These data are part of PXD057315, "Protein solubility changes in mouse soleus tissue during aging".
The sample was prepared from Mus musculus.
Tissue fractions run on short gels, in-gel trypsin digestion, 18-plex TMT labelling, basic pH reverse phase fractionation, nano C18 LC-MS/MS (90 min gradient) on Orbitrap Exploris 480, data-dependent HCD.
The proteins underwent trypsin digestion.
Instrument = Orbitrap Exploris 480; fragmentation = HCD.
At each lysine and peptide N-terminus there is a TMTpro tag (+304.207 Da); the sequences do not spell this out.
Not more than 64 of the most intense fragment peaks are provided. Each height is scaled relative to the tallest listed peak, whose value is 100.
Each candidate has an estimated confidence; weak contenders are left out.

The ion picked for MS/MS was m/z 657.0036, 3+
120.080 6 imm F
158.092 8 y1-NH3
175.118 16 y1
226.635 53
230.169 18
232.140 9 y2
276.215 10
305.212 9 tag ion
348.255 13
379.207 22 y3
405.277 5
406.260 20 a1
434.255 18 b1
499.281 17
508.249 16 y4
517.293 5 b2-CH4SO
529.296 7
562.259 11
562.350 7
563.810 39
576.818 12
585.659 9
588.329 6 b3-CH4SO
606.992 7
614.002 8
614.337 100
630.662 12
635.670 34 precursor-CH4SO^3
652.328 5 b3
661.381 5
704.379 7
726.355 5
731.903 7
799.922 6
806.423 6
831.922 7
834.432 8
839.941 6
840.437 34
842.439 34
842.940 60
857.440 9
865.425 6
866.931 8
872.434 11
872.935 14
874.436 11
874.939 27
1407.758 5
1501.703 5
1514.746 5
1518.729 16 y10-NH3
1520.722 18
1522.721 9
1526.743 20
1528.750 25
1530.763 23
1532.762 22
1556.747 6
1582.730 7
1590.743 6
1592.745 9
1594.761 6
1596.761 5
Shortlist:
1) EM[Oxidation]ATM[Oxidation]KEEFGR [90%]
PTMs: oxidation on M2 and oxidation on M5 | Chemical formula: C71[13C]14H139N17[15N]4O27S2 | Bond coverage: 6 of 10 | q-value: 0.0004 | Protein match: Myosin-7 (Myh7, Q91Z83) | Location: 848-858 | Protein's organism: Mus musculus | Precursor neutral mass: 1967.989 Da | Stretches of unproven order: M2-A3, T4-E7